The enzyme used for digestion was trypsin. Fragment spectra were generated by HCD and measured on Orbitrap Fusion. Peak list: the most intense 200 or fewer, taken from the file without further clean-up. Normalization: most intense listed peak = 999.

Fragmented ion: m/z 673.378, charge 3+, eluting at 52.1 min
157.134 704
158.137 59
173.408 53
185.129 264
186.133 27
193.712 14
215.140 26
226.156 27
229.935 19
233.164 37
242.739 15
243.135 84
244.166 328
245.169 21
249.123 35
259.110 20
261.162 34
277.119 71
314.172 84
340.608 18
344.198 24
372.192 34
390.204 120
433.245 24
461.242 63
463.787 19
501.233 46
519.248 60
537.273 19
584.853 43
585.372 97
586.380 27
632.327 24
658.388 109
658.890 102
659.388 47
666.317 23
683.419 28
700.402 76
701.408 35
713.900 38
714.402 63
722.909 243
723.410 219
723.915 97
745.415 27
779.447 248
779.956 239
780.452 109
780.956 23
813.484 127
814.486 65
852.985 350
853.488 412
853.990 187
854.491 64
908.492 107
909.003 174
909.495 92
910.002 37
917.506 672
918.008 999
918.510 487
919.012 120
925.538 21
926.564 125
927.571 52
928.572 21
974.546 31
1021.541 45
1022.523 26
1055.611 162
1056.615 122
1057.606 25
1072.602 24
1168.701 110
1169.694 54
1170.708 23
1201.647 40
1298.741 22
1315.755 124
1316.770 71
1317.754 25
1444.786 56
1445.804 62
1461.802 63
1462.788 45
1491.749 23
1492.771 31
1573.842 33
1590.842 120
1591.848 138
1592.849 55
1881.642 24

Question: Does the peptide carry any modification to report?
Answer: No, nothing to report.

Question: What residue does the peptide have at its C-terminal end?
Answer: Lysine, symbol K.

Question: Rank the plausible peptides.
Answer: AIEFIEFLEIIDKNVPK
Posterior probability: 0.99

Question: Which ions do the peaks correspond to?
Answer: 157.134 = a_2 | 158.137 = a_2 13C | 185.129 = b_2 | 186.133 = b_2 13C | 215.140 = internal-IE-CO | 226.156 = y_2-H2O | 233.164 = internal-FI-CO | 243.135 = internal-IE | 244.166 = y_2 | 245.169 = y_2 13C | 249.123 = internal-EF-CO | 259.110 = internal-EF-H2O | 261.162 = internal-FI | 277.119 = internal-EF | 314.172 = b_3 | 372.192 = internal-IEF-H2O | 390.204 = internal-IEF | 433.245 = a_4 | 461.242 = b_4 | 463.787 = y_8++ | 519.248 = internal-EFIE | 537.273 = internal-FIEF | 584.853 = y_10++ | 585.372 = y_5 | 586.380 = y_5 13C | 658.388 = y_11++ | 658.890 = y_11++ 13C | 659.388 = y_11++ 13C2 | 700.402 = y_6 | 701.408 = y_6 13C | 713.900 = y_12-H2O++ | 714.402 = y_12-NH3++ | 722.909 = y_12++ | 723.410 = y_12++ 13C | 723.915 = y_12++ 13C2 | 779.447 = y_13++ | 779.956 = y_13++ 13C | 780.452 = y_13++ 13C2 | 780.956 = y_13++ 13C3 | 813.484 = y_7 | 814.486 = y_7 13C | 852.985 = y_14++ | 853.488 = y_14++ 13C | 853.990 = y_14++ 13C2 | 854.491 = y_14++ 13C3 | 908.492 = y_15-H2O++ | 909.003 = y_15-NH3++ | 917.506 = y_15++ | 918.008 = y_15++ 13C | 918.510 = y_15++ 13C2 | 919.012 = y_15++ 13C3 | 926.564 = y_8 | 927.571 = y_8 13C | 928.572 = y_8 13C2 | 1055.611 = y_9 | 1056.615 = y_9 13C | 1168.701 = y_10 | 1169.694 = y_10 13C | 1298.741 = y_11-NH3 | 1315.755 = y_11

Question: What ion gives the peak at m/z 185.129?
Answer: The identity of the m/z 185.129 peak is b_2: the first 2 residues (AI), charge 1+.

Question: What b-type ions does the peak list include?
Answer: b2, b3 and b4.

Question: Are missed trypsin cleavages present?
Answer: The missed-cleavage count is 1, with no cut after K13.